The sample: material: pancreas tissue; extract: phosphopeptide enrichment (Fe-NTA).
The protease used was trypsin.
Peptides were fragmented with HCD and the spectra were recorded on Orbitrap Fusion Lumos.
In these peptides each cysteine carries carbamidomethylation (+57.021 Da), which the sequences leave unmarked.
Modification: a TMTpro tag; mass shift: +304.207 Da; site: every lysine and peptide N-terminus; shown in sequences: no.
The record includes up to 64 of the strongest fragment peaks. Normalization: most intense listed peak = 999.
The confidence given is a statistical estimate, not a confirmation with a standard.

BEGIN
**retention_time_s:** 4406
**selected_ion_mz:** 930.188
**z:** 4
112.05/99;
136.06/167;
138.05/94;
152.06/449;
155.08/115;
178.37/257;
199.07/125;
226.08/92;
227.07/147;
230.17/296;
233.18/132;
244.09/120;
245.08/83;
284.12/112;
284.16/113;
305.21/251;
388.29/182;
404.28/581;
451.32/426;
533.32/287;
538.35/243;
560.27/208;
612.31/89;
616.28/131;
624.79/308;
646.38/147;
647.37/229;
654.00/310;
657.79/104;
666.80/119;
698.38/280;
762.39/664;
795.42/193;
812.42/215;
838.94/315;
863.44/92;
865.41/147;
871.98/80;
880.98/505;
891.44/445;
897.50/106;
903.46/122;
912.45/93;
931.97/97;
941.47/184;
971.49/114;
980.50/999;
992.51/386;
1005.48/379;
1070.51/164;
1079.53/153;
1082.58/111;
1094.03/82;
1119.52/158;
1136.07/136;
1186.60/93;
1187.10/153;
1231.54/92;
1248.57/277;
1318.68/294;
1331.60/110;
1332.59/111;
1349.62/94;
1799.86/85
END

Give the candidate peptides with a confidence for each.
VENDENNETLS(ph)EPGESSKEENCSK
Confidence: 99%
Other possibilities: -

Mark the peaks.
int(PG) = 155.08, int(EN-H2O) = 226.08, int(DE-H2O) = 227.07, int(EN) = 244.09, int(DE) = 245.08, int(EPG) = 284.12, whole tag = 305.21, b1 = 404.28, y1 = 451.32, b2 = 533.32, y2 = 538.35, b3 = 647.37, y12+++ = 654.00, y3 = 698.38, b4 = 762.39, y8++ = 795.42, y4 = 812.42, y9++ = 838.94, a5 = 863.44, b5 = 891.44, y10++ = 903.46, y11++ = 931.97, y5 = 941.47, y12-H2O++ = 971.49, y12++ = 980.50, b6 = 1005.48, y6 = 1070.51, y14-H3PO4++ = 1079.53, b7 = 1119.52, y15-H3PO4++ = 1136.07, y16-H3PO4++ = 1186.60, y16-H3PO4++ iso1 = 1187.10, b8-NH3 = 1231.54, b8 = 1248.57, b9-H2O = 1331.60, b9-NH3 = 1332.59, b9 = 1349.62